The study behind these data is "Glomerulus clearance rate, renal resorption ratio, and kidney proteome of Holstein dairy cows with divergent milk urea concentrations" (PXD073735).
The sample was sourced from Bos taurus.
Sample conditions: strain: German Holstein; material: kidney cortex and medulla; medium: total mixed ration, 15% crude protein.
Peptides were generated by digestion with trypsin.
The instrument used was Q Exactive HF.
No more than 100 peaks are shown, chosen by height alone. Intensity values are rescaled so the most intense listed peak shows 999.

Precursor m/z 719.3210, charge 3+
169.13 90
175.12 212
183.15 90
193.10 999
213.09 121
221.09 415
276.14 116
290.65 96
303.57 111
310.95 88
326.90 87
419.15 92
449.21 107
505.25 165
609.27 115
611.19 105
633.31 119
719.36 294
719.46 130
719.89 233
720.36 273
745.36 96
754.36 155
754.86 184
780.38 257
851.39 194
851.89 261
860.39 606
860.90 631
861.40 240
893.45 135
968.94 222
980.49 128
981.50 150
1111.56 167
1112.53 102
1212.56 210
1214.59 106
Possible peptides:
1) GYTDPDTGHTMSLFQAMQR 99%
Mods: none | Elemental formula: C91H138N26O31S2 | Calculated monoisotopic mass: 2154.9463 Da | Error: -2.4 ppm | Matched intensity: 59% | Cleavages seen: 11 of 18 | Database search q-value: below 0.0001 | Measured neutral mass: 2154.941 Da | Residues the ladder does not order: G1-Y2, T3-D4, P5-D6, T7-H9, A16-Q18
Interpreted peaks: 175.12 y1 | 193.10 a2 | 213.09 internal-DP | 221.09 b2 | 419.15 b4-H2O | 505.25 y4 | 633.31 y5 | 745.36 y13-H2O++ | 754.36 y13++ | 754.86 y13++ isotope | 780.38 y6 | 851.39 y15-H2O++ | 851.89 y15-NH3++ | 860.39 y15++ | 893.45 y7 | 980.49 y8 | 981.50 y8 isotope | 1111.56 y9 | 1212.56 y10